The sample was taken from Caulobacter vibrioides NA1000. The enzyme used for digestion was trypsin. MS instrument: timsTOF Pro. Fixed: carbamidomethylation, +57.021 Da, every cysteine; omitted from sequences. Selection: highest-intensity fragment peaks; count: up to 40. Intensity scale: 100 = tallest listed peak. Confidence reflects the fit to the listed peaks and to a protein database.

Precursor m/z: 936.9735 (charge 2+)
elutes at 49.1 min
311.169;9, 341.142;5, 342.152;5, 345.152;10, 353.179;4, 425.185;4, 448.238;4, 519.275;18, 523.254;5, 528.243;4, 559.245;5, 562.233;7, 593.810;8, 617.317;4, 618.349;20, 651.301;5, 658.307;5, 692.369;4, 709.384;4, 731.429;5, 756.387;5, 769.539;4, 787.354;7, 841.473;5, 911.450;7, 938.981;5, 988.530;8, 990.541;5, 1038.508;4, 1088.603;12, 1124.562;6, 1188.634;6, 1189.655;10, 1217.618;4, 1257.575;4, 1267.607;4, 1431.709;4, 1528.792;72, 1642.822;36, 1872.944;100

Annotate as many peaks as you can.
{"448.238": "y4", "519.275": "y5 +A", "618.349": "y6 +V", "731.429": "y7 +L", "988.530": "y9 +EQ", "1188.634": "y11 +TV", "1431.709": "y13 +DQ", "1528.792": "y14 +P", "1642.822": "y15 +N", "841.473": "y8-H2O", "756.387": "y14-NH3 2+", "425.185": "b4-NH3", "341.142": "int PDQ"}

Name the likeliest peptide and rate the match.
VMNPDQTVEQLVAETAK
Estimated confidence: firm, 99%
Could also be: none found

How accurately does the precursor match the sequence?
The m/z calculates to 936.9722, so the error is +1.4 ppm.

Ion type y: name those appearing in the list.
y4, y5, y6, y7, y9, y11, y13, y14 and y15.